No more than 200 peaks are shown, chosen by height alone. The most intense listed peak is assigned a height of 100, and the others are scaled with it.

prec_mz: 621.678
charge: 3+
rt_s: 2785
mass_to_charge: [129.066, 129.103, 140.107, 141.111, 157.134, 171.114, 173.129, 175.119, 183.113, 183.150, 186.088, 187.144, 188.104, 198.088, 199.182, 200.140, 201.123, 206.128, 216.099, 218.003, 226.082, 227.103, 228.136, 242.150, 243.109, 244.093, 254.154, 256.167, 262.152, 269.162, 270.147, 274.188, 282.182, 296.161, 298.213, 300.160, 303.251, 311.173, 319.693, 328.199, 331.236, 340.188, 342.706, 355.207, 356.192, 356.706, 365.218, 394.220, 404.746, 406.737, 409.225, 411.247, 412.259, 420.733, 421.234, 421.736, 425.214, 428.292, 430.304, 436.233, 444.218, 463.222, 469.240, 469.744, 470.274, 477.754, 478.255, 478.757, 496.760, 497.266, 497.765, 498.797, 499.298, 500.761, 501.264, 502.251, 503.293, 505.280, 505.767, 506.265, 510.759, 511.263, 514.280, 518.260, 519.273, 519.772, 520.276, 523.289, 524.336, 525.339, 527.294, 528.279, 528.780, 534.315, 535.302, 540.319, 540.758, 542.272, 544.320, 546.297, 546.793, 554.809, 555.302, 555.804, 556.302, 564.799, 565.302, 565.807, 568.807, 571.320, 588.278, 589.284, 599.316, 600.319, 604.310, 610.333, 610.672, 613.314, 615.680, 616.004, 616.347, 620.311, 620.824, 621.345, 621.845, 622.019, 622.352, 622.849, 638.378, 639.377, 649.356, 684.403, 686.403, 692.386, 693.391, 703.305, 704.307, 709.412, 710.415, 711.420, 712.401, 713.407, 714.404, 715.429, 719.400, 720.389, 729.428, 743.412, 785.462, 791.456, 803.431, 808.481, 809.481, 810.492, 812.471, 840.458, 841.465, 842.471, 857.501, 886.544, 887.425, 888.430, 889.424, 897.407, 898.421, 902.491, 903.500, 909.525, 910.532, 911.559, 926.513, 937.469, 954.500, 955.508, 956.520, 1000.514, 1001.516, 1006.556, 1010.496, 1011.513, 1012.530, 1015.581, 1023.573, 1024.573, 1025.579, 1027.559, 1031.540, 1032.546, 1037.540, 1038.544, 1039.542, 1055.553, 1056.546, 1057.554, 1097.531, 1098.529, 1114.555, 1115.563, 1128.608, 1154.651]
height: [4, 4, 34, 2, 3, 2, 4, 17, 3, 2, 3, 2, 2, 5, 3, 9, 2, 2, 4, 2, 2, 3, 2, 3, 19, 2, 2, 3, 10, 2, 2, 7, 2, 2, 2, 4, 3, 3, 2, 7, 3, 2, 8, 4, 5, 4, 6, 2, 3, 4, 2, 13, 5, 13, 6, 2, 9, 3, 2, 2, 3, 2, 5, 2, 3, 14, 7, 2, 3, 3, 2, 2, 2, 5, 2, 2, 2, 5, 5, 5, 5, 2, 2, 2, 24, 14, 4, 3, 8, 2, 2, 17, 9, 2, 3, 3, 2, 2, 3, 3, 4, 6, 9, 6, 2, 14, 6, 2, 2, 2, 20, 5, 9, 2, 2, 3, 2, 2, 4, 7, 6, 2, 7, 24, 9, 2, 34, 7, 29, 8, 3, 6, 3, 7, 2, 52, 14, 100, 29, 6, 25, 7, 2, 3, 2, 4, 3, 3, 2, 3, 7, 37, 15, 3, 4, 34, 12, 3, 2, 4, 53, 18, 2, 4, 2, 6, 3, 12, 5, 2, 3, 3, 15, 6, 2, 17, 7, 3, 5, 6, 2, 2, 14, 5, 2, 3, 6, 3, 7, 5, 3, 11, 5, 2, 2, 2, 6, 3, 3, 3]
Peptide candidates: {"K[Propionyl]ERELQNTVANLHVR": "55%", "[Propionyl]-KERELQNTVANLHVR": "30%", "none of these": "15%"}
The fragments leave the site open.
Protein: Secretory carrier-associated membrane protein 2 (SCAMP2, O15127) | Protein positions: 102-116 | Observed mass: 1862.012 Da
Labelled peaks (top candidate):
157.134: a1
171.114: int. VA
173.129: int. TV-CO
175.119: y1
183.113: int. TV-H2O
186.088: int. AN
188.104: int. NT-CO
198.088: int. NT-H2O
200.140: int. NL-CO
201.123: int. TV
206.128: y3++
216.099: int. NT
228.136: int. NL
242.150: int. LQ
243.109: int. QN
254.154: y4-NH3++
274.188: y2
296.161: b2-H2O
300.160: b4++
311.173: y5-NH3++
319.693: y5++
355.207: y6++
356.192: int. LQN
356.706: b5++
394.220: y3-NH3
404.746: y7++
411.247: y3
420.733: b6++
421.234: b6++ M+1
421.736: b6++ M+2
436.233: int. ANLH
469.240: b7-NH3++
469.744: b7-NH3++ M+1
470.274: b3
477.754: b7++
478.255: b7++ M+1
478.757: b7++ M+2
519.273: b8-H2O++
519.772: b8-H2O++ M+1
520.276: b8-H2O++ M+2
524.336: y4
525.339: y4 M+1
527.294: int. RELQ
528.279: b8++
528.780: b8++ M+1
568.807: b9-H2O++
571.320: a4
599.316: b4
600.319: b4 M+1
615.680: p-H2O+++
616.004: p-NH3+++
638.378: y5
639.377: y5 M+1
684.403: a5
692.386: y6-NH3
693.391: y6-NH3 M+1
709.412: y6
710.415: y6 M+1
711.420: y6 M+2
712.401: b5
713.407: b5 M+1
714.404: b5 M+2
791.456: y7-NH3
808.481: y7
809.481: y7 M+1
810.492: y7 M+2
840.458: b6
841.465: b6 M+1
842.471: b6 M+2
909.525: y8
910.532: y8 M+1
926.513: a7
937.469: b7-NH3
954.500: b7
955.508: b7 M+1
956.520: b7 M+2
1006.556: y9-NH3
1023.573: y9
1024.573: y9 M+1
1025.579: y9 M+2
1027.559: a8
1037.540: b8-H2O
1038.544: b8-H2O M+1
1039.542: b8-H2O M+2
1055.553: b8

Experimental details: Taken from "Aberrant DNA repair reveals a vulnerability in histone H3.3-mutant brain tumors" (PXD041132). Origin (species): Homo sapiens. Recorded for this sample: strain: U2OS; material: cells (histone gel bands from total extract). Protease used: trypsin. How were the spectra acquired? On Q Exactive HF, using HCD.